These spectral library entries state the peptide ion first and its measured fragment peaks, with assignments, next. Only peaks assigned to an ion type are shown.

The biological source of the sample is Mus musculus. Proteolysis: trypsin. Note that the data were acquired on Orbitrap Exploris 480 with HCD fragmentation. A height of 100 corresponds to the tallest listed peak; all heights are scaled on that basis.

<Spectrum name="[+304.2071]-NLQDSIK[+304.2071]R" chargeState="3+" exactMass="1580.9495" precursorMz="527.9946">
<mzs>175.120 305.216 404.275 419.260 532.347 590.400 660.406 775.434 807.544 862.467</mzs>
<intensities>100 31 68 54 25 36 17 62 15 22</intensities>
<label>"y1" "cleaved tag" "y4++" "b1" "b2" "y2-NH3" "b3" "b4" "y4" "b5"</label>
</Spectrum>
Confidence in the match: 99%

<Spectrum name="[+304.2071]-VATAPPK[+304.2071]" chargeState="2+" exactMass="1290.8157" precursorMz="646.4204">
<mzs>195.115 305.216 376.290 404.286 451.323 475.323 548.377 558.362 576.372 627.421 629.399 716.468 744.462 817.518 888.555</mzs>
<intensities>7 44 52 76 87 63 100 21 88 12 37 47 12 16 31</intensities>
<label>"PP internal" "cleaved tag" "a1" "b1" "y1" "b2" "y2" "b3-H2O" "b3" "y3-H2O" "b4-H2O" "y4" "b5" "y5" "y6"</label>
</Spectrum>
Confidence in the match: 85%
Also possible: [+304.2071]-VATPAPK[+304.2071] [10%]

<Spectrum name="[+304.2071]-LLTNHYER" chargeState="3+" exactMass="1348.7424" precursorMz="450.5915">
<mzs>136.077 158.093 175.120 302.647 304.164 305.216 390.306 418.301 442.275 467.228 531.387 604.287 632.435 718.483 746.481 819.379</mzs>
<intensities>38 8 56 6 15 45 34 100 5 22 19 11 8 9 20 4</intensities>
<label>"immonium Y" "y1-NH3" "y1" "y4++" "y2" "cleaved tag" "a1" "b1" "b5++" "y3" "b2" "y4" "b3" "a4" "b4" "y6"</label>
</Spectrum>
Confidence in the match: 99%

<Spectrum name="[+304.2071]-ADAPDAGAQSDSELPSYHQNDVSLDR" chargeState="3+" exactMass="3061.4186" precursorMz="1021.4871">
<mzs>136.077 175.120 185.093 199.073 200.104 213.088 217.083 284.126 290.148 301.131 331.127 341.148 376.254 412.185 485.218 490.265 491.282 534.324 540.245 542.266 562.319 589.334 623.798 704.362 715.841 716.342 774.400 818.405 845.438 902.460 928.455 929.440 945.502 946.463 973.497 1083.524 1101.557 1246.588 1303.617 1333.622 1412.663 1413.657 1430.675 1431.678 1519.693 1543.760 1544.763 1632.779 1759.837 1760.839 1962.899</mzs>
<intensities>6 40 6 7 7 15 7 7 5 6 6 6 13 5 5 17 45 5 6 14 77 40 5 10 23 26 56 24 37 38 5 10 7 31 53 31 17 10 8 14 7 12 88 100 11 10 12 6 6 9 7</intensities>
<label>"immonium Y" "y1" "PS internal" "SE-H2O internal" "AQ internal" "PD internal" "SE internal" "DAP internal" "y2" "YH internal" "QSD internal" "PDAG internal" "b1" "PDAGA internal" "PSYH internal" "y4" "b2" "a3" "PDAGAQ internal" "y9++" "b3" "y5" "y10++" "y6" "y12++" "y12++ isotope" "b5" "y7" "b6" "b7" "y8-H2O" "y8-NH3" "a8" "y8" "b8" "y9" "b9" "y10" "b11" "y11" "y12-H2O" "y12-NH3" "y12" "y12 isotope" "b13" "y13" "y13 isotope" "b14" "y15" "y15 isotope" "b17-NH3"</label>
</Spectrum>
Confidence in the match: 99%

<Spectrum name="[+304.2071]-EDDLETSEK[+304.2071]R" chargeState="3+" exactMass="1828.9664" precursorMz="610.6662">
<mzs>175.120 304.216 305.215 434.259 462.778 549.287 583.843 590.399 607.424 641.357 664.315 777.401 806.475 823.503 906.446 907.524 924.551 1223.574 1396.740</mzs>
<intensities>59 19 24 16 44 27 56 11 15 21 100 35 12 13 41 10 12 14 13</intensities>
<label>"y1" "y2++" "cleaved tag" "b1" "y5++" "b2" "y7++" "y2-NH3" "y2" "y8++" "b3" "b4" "y4-NH3" "y4" "b5" "y5-NH3" "y5" "b8" "y9"</label>
</Spectrum>
Confidence in the match: 99%

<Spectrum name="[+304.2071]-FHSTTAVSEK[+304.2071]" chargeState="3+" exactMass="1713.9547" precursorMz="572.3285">
<mzs>120.082 171.078 189.088 295.177 305.216 329.687 338.693 380.212 389.217 424.291 430.736 439.741 451.323 452.286 466.255 475.260 561.350 580.366 589.346 648.383 649.390 667.399 676.378 766.468 777.427 837.506 938.555</mzs>
<intensities>6 6 4 48 17 28 43 50 19 13 74 12 55 64 27 10 12 29 49 4 4 100 14 27 9 14 6</intensities>
<label>"immonium F" "ST-H2O internal" "ST internal" "b2++" "cleaved tag" "b3-H2O++" "b3++" "b4-H2O++" "b4++" "a1" "b5-H2O++" "b5++" "y1" "b1" "b6-H2O++" "b6++" "a2" "y2" "b2" "a3" "y3-H2O" "y3" "b3" "y4" "b4" "y5" "y6"</label>
</Spectrum>
Confidence in the match: 99%